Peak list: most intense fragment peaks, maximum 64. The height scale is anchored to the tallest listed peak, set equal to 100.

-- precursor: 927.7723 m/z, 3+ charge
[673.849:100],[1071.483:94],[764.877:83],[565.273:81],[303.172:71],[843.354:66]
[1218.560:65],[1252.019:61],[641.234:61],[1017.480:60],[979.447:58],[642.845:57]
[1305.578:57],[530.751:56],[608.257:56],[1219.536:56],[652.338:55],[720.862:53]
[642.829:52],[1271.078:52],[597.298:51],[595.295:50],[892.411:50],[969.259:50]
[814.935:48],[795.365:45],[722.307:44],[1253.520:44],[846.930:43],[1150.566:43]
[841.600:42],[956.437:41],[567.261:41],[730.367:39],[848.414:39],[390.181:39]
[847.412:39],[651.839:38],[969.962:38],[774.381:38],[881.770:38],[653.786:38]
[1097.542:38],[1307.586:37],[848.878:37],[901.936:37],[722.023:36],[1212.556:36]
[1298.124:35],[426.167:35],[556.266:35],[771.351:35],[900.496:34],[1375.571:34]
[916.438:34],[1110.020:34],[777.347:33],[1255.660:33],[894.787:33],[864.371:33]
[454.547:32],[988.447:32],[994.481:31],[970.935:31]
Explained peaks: {"y2 +QR": 303.172, "y4 +DF": 565.273, "y6 +DY": 843.354, "y7 +L": 956.437, "y8 +D": 1071.483, "y9 +F": 1218.560, "y10 +S": 1305.578, "y15²⁺": 901.936, "b8": 795.365, "b9 +P": 892.411, "b10 +S": 979.447, "b12²⁺ +PL": 595.295, "b13²⁺ +L": 651.839, "b19²⁺": 969.962, "y11-NH3": 1375.571, "b8-H2O": 777.347, "b13-H2O²⁺": 642.829, "b17-H2O²⁺": 846.930, "YDF internal": 426.167, "b13²⁺ iso1": 652.338}
Match: GSVTEHPSPSPLLSSSFDLDYDFQR
Confidence: almost certain
Explained intensity: 35%
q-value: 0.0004
From protein: Heterogeneous nuclear ribonucleoproteins C1/C2 (HNRNPC, P07910)
Protein's organism: Homo sapiens
Measured neutral mass: 2780.295 Da
Specificity: one end was not made by the enzyme
Order taken from the database: G1-S8, P11-L12, D20-Y21, D22-F23, Q24-R25

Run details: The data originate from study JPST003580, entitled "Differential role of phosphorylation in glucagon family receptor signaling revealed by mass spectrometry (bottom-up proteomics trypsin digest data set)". Sample: Homo sapiens. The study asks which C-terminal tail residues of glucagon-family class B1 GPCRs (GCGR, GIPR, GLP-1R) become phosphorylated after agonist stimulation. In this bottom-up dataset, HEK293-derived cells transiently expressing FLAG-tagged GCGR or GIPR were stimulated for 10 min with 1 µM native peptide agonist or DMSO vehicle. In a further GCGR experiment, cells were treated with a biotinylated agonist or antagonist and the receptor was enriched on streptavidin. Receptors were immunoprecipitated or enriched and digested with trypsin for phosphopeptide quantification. FreeStyle 293-F lysates; anti-FLAG (or streptavidin) enrichment on AssayMap Bravo; reduction, alkylation, trypsin/Lys-C digest; nanoElute C18 80 min gradient on timsTOF Pro, DDA-PASEF and DIA-PASEF; Mascot search and Skyline quantification. The sample: strain: FreeStyle 293-F; material: cells; treatment: glucagon (1-29); dose: 1 µM; time: 10 min. The peptides come from proteins digested with trypsin.